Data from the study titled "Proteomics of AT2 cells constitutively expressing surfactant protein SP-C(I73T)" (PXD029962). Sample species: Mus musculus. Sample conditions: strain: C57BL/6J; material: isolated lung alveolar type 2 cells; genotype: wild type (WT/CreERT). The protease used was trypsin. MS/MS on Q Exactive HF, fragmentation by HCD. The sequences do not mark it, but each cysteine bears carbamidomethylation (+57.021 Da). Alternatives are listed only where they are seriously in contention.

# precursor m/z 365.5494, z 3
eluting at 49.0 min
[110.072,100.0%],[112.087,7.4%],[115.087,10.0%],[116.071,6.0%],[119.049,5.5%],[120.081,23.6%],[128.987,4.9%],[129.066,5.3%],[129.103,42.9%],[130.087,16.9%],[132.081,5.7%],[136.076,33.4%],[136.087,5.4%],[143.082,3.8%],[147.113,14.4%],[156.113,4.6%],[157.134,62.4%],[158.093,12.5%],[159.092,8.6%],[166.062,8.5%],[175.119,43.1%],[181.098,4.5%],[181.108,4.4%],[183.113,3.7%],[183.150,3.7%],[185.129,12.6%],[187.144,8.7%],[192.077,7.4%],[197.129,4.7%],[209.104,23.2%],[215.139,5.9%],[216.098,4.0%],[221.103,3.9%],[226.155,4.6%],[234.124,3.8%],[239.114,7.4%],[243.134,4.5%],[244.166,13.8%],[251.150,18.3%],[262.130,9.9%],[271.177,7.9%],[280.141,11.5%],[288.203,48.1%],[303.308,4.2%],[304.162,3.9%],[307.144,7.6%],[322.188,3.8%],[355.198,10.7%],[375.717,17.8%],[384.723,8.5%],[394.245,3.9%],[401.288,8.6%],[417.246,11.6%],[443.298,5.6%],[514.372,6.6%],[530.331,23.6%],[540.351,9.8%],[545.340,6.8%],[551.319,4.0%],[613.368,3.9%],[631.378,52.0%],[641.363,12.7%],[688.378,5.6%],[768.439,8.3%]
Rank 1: ALAAHTLELR, confident
Calculated mass: 1093.6244 Da
Precursor mass error: +1.8 ppm
Share of listed intensity explained: 59%
Neutral mass: 1093.626 Da
Residues whose order the peaks leave open: A1-L2
Ions assigned:
[110.072,100.0%] <imm(H)>,[112.087,7.4%] <imm(R-NH3)>,[115.087,10.0%] <int(AA-CO)>,[116.071,6.0%] <?>,[119.049,5.5%] <?>,[120.081,23.6%] <?>,[128.987,4.9%] <?>,[129.066,5.3%] <?>,[129.103,42.9%] <?>,[130.087,16.9%] <?>,[132.081,5.7%] <?>,[136.076,33.4%] <?>,[136.087,5.4%] <?>,[143.082,3.8%] <int(AA)>,[147.113,14.4%] <?>,[156.113,4.6%] <?>,[157.134,62.4%] <a2>,[158.093,12.5%] <y1-NH3>,[159.092,8.6%] <?>,[166.062,8.5%] <?>,[175.119,43.1%] <y1>,[181.098,4.5%] <?>,[181.108,4.4%] <int(AH-CO)>,[183.113,3.7%] <?>,[183.150,3.7%] <?>,[185.129,12.6%] <b2>,[187.144,8.7%] <int(TL-CO)>,[192.077,7.4%] <?>,[197.129,4.7%] <int(TL-H2O)>,[209.104,23.2%] <int(AH)>,[215.139,5.9%] <int(TL)>,[216.098,4.0%] <?>,[221.103,3.9%] <int(HT-H2O)>,[226.155,4.6%] <?>,[234.124,3.8%] <?>,[239.114,7.4%] <int(HT)>,[243.134,4.5%] <int(LE)>,[244.166,13.8%] <?>,[251.150,18.3%] <?>,[262.130,9.9%] <?>,[271.177,7.9%] <y2-NH3>,[280.141,11.5%] <int(AAH)>,[288.203,48.1%] <y2>,[303.308,4.2%] <?>,[304.162,3.9%] <?>,[307.144,7.6%] <?>,[322.188,3.8%] <?>,[355.198,10.7%] <?>,[375.717,17.8%] <y6-H2O 2+>,[384.723,8.5%] <y6 2+>,[394.245,3.9%] <?>,[401.288,8.6%] <?>,[417.246,11.6%] <y3>,[443.298,5.6%] <?>,[514.372,6.6%] <?>,[530.331,23.6%] <y4>,[540.351,9.8%] <?>,[545.340,6.8%] <?>,[551.319,4.0%] <?>,[613.368,3.9%] <y5-H2O>,[631.378,52.0%] <y5>,[641.363,12.7%] <?>,[688.378,5.6%] <?>,[768.439,8.3%] <y6>